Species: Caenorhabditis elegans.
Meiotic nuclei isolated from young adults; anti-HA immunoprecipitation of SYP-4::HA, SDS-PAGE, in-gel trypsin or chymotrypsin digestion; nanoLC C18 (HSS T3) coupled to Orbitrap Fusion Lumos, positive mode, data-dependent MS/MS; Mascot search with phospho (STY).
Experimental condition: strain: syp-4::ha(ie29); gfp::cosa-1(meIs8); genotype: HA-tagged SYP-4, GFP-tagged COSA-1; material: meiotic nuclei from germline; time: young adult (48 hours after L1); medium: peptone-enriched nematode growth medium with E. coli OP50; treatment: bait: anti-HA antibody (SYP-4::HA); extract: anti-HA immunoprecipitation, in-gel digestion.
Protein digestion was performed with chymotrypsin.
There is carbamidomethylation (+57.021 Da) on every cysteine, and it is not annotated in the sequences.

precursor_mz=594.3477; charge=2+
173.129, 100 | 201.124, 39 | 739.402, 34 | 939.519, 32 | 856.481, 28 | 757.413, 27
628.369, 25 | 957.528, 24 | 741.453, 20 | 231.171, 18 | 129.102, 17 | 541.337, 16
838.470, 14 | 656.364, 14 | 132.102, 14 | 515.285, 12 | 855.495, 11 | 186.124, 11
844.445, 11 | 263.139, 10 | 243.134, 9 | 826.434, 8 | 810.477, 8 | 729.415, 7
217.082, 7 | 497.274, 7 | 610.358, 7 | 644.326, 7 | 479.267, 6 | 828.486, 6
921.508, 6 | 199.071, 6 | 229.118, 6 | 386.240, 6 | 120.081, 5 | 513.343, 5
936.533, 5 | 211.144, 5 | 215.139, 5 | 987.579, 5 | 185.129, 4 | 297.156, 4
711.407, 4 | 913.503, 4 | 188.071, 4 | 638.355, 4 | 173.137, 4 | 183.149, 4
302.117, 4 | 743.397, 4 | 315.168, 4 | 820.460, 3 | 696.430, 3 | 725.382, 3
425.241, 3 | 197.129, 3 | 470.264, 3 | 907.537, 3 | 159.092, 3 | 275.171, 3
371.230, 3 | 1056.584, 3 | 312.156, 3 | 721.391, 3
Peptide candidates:
- TVGKELIDTVL: 0.99
Mods: none | Precursor mass error: -0.0 ppm | Backbone bonds with an ion: 8 of 10 | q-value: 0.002
Peak identities:
- 132.102: y1
- 173.129: a2
- 186.124: internal GK
- 199.071: internal DT-H2O
- 201.124: b2
- 215.139: internal EL-CO
- 217.082: internal DT
- 229.118: internal ID
- 231.171: y2
- 243.134: internal EL
- 297.156: internal GKE-H2O
- 315.168: internal GKE
- 371.230: b7 2+
- 386.240: b4
- 470.264: b9-H2O 2+
- 479.267: b9 2+
- 497.274: b5-H2O
- 515.285: b5
- 610.358: b6-H2O
- 628.369: b6
- 741.453: b7
- 828.486: a8
- 838.470: b8-H2O
- 856.481: b8
- 939.519: b9-H2O
- 957.528: b9
- 987.579: y9